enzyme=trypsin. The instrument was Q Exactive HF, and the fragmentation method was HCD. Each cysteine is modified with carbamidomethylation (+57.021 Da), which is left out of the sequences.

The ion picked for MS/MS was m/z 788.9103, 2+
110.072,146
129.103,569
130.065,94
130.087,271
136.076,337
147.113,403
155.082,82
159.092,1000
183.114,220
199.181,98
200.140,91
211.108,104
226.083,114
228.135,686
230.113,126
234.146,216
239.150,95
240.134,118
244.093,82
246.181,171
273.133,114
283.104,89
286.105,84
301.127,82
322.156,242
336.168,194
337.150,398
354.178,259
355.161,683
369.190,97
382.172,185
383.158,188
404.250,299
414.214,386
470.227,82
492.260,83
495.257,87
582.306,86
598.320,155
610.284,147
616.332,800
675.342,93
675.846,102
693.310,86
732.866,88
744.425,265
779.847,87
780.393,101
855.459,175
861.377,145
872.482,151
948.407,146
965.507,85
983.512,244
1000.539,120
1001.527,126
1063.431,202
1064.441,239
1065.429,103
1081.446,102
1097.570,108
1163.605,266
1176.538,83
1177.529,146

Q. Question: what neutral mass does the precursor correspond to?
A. By the relation M = (m/z − 1.00728) × 2, M is 1575.806 Da.

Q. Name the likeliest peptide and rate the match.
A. LNWYQQKPDGTVK
Est. probability: 0.99

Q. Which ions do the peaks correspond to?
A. 129.10 -> y1-18; 130.09 -> y1-17; 136.08 -> imm(Y); 147.11 -> y1; 159.09 -> imm(W); 200.14 -> a2; 211.11 -> b2-17; 228.14 -> b2; 246.18 -> y2; 273.13 -> internal NW-28; 301.13 -> internal NW; 404.25 -> y4; 414.21 -> b3; 470.23 -> internal PDGTV; 492.26 -> y9-17(2+); 582.31 -> y10(2+); 598.32 -> y6-18; 616.33 -> y6; 675.34 -> y11(2+); 675.85 -> y11(2+) 13C; 744.43 -> y7; 780.39 -> prec-17(2+); 855.46 -> y8-17; 872.48 -> y8; 983.51 -> y9-17; 1000.54 -> y9; 1163.61 -> y10

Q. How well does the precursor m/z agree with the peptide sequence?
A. The error is +1.0 ppm relative to the theoretical m/z of 788.9095.

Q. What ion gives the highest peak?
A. Assignment for m/z 159.092: imm(W), i.e. the immonium ion of tryptophan.

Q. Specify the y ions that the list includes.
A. y1, y2, y4, y6, y7, y8, y9, y10 and y11.

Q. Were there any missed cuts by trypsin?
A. None.